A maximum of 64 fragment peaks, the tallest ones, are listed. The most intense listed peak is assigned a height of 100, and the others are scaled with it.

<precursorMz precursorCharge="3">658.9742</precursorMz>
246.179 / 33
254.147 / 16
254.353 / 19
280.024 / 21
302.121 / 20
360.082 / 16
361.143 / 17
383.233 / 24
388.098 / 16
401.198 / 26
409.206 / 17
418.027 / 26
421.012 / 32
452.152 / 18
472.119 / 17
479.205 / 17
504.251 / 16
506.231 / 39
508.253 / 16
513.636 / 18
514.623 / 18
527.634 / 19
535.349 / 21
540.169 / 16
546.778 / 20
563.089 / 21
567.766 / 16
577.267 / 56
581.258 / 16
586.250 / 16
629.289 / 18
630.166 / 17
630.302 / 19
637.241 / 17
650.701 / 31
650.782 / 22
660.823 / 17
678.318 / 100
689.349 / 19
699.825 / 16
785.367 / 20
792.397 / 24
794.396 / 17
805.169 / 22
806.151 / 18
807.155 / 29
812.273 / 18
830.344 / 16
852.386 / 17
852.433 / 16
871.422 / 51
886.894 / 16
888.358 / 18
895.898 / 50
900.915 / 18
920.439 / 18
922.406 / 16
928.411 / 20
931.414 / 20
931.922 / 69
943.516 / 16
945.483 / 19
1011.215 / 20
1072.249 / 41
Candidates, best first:
1. IASEM[Oxidation]AHEAVELTAAEMR, 99%
PTMs: oxidation on M5; Molecular formula: C81H135N23O30S2; Calculated monoisotopic mass: 1973.9187 Da; Precursor mass error: -9.1 ppm; Intensity explained: 27%; Cleavages seen: 9 of 17; Observed mass: 1973.901 Da
Peak identities: b3-H2O = 254.147; b4 = 401.198; y4 = 506.231; y5 = 577.267; y6 = 678.318; b13++ = 699.825; y15++ = 852.386; y16-H2O++ = 886.894; y16++ = 895.898; b17++ = 900.915; y8 = 920.439; y17-H2O++ = 922.406; y17++ = 931.414

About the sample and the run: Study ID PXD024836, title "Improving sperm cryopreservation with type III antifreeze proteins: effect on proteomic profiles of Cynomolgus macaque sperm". The sample: organism: Macaca fascicularis; material: sperm. The digestion used trypsin. The instrument used was timsTOF Pro.